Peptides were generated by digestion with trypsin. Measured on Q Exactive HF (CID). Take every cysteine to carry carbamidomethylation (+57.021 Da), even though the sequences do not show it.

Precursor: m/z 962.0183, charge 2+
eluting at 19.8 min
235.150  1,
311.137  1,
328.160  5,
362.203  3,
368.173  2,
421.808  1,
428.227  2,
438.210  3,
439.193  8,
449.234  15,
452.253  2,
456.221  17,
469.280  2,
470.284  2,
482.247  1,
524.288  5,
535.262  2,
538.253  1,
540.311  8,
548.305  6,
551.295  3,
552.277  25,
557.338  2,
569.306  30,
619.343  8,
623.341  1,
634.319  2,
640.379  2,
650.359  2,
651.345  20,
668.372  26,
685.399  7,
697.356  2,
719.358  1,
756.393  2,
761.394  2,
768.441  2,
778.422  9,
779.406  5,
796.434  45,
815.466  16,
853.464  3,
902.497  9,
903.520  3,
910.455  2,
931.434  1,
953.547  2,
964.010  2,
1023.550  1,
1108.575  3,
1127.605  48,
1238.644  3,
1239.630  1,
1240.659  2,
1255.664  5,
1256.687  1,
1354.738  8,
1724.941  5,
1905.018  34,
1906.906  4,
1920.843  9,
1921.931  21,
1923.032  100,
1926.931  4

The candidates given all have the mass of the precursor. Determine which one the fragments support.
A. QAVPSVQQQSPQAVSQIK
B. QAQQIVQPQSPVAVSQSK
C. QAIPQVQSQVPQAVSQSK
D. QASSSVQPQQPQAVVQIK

B: QAQQIVQPQSPVAVSQSK. b and y ion matches: 0 for A, 15 for B, 4 for C and 0 for D.

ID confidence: confident, 99%
Peaks accounted for: 311.137 (b3-NH3), 328.160 (b3), 362.203 (y3), 428.227 (a4), 438.210 (b4-H2O), 439.193 (b4-NH3), 449.234 (y4), 456.221 (b4), 469.280 (int QQIV), 548.305 (y5), 551.295 (b5-H2O), 552.277 (b5-NH3), 569.306 (b5), 619.343 (y6), 640.379 (a6), 650.359 (b6-H2O), 651.345 (b6-NH3), 668.372 (b6), 768.441 (a7), 778.422 (b7-H2O), 779.406 (b7-NH3), 796.434 (b7), 815.466 (y8), 853.464 (y16-H2O++), 902.497 (y9), 1108.575 (b10), 1127.605 (y11), 1238.644 (y12-NH3), 1255.664 (y12), 1354.738 (y13), 1923.032 (prec)